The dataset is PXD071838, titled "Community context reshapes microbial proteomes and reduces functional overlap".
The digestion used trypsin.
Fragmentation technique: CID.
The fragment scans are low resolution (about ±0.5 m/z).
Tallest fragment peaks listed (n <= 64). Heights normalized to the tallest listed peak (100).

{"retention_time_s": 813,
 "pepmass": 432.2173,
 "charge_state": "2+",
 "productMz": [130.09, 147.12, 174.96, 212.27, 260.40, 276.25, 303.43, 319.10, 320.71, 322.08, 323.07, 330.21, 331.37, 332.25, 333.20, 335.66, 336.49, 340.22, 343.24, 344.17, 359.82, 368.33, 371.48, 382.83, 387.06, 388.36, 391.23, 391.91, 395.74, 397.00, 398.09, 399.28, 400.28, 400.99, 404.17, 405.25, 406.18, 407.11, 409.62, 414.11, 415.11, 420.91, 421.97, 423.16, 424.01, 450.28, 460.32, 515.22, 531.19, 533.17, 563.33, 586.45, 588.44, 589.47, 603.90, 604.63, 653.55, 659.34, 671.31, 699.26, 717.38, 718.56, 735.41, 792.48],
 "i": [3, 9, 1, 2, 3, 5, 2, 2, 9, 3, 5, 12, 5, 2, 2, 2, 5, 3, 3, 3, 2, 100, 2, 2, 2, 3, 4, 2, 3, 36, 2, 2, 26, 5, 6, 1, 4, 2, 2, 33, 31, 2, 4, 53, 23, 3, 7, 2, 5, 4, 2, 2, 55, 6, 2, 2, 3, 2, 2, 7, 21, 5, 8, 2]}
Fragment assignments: {"147.12": "y1 +K", "460.32": "y4 +EAI", "588.44": "y6 +GA", "735.41": "y7 +M[+15.9949]", "368.33": "y7 2+", "792.48": "y8 +G", "397.00": "y8 2+", "276.25": "b3 +AGM[+15.9949]", "333.20": "b4 +G", "404.17": "b5 +A", "533.17": "b6 +E", "717.38": "b8 +AI", "130.09": "y1-NH3", "515.22": "b6-H2O", "699.26": "b8-H2O", "423.16": "prec-H2O 2+", "405.25": "b5 isotope", "589.47": "y6 isotope", "718.56": "b8 isotope"}
First choice: AGM[+15.9949]GAEAIK (confidence 99%)
Modified residues: oxidation on M3
Elemental formula: C35H62N10O13S
Monoisotopic mass: 862.4219 Da
Mass error: -2.1 ppm
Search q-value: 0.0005
Protein: DNA-directed RNA polymerase subunit beta' (rpoC, A0A1M5ZRN0)
Residues: 190-198
Observed mass: 862.420 Da